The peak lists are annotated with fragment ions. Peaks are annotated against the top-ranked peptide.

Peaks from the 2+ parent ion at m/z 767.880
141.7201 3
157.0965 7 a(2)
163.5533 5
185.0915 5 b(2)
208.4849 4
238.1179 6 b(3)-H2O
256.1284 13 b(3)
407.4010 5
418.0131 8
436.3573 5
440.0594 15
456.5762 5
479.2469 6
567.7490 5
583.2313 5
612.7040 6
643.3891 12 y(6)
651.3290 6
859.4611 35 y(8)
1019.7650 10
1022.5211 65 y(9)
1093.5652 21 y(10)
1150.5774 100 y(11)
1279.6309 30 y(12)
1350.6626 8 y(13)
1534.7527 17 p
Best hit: SPAEGAYSEGLLNAR
Assignment confidence: 99%
Modified residues: none
Chemical formula: C65H103N19O24
Share of listed intensity explained: 78%
Backbone bonds with an ion: 7 of 14
Order taken from the database: S1-P2, S8-E9, G10-R15

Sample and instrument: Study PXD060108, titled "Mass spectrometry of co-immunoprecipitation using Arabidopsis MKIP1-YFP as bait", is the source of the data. Organism(s): Arabidopsis thaliana. Sample details: strain: Col-0; extract: anti-YFP co-immunoprecipitate. For digestion, trypsin was used. These spectra were measured on Q Exactive. Processing: isotope clusters collapsed and converted to charge 1; other peaks left as measured.